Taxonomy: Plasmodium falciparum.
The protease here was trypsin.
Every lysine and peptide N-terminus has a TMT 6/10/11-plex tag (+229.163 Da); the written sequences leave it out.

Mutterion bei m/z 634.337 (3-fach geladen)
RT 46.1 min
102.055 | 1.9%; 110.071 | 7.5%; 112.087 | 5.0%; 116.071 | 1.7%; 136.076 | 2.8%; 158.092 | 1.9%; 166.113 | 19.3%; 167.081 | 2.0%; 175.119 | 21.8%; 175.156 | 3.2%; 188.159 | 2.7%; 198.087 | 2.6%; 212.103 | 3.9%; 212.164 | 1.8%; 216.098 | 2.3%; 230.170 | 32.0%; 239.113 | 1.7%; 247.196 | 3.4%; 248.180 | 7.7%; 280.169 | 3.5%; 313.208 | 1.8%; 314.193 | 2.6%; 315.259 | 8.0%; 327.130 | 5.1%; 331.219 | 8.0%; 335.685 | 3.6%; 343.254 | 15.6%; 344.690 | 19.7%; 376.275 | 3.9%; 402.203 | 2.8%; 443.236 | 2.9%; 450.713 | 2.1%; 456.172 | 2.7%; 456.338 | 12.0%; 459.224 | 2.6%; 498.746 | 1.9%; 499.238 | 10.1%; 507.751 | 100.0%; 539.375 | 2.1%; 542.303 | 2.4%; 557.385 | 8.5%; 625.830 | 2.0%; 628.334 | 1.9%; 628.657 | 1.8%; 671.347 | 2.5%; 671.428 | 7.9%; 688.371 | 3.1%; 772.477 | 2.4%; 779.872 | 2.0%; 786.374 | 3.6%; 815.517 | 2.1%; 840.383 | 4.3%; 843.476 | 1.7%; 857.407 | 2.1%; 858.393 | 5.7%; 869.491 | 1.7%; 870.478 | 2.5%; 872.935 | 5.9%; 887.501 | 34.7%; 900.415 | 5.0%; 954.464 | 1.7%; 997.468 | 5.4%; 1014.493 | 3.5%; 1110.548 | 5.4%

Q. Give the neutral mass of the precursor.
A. A neutral mass of 1899.989 Da follows from (m/z − 1.00728) × 3.

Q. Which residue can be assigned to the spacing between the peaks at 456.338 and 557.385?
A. With a residue mass of 101.048, threonine (T) matches the gap of 101.047.

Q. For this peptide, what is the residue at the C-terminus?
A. That is arginine (R).

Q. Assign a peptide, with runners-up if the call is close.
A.
- ILTNTDPNDEVERR 99%

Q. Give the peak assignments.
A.
102.055	Imm-E
112.087	Imm-R-NH3
158.092	y1-NH3
166.113	y2(2+)
175.119	y1
198.087	internal TN-H2O
212.103	internal PN
216.098	internal TN
230.170	cleaved tag
280.169	y4(2+)
313.208	y2-H2O
314.193	y2-NH3
315.259	a1
327.130	internal DPN
331.219	y2
335.685	y5-H2O(2+)
343.254	b1
344.690	y5(2+)
402.203	y6(2+)
443.236	y3-NH3
450.713	y7-NH3(2+)
456.172	internal PNDE
456.338	b2
459.224	y7(2+)
498.746	y8-H2O(2+)
499.238	y8-NH3(2+)
507.751	y8(2+)
539.375	b3-H2O
542.303	y4-NH3
557.385	b3
628.334	prec-H2O(3+)
628.657	prec-NH3(3+)
671.347	y5-NH3
671.428	b4
688.371	y5
772.477	b5
779.872	y13(2+)
786.374	y6-NH3
869.491	b6-H2O
870.478	b6-NH3
887.501	b6
900.415	y7-NH3
997.468	y8-NH3
1014.493	y8

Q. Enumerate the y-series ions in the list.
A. y1, y2, y4, y5, y6, y7, y8 and y13.

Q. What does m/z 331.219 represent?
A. Peak m/z 331.219 -> y2: the last 2 residues (RR), charge 1+.

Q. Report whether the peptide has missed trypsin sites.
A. No cut occurred after R13, so the count is 1.

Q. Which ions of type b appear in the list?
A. b1, b2, b3, b4, b5 and b6.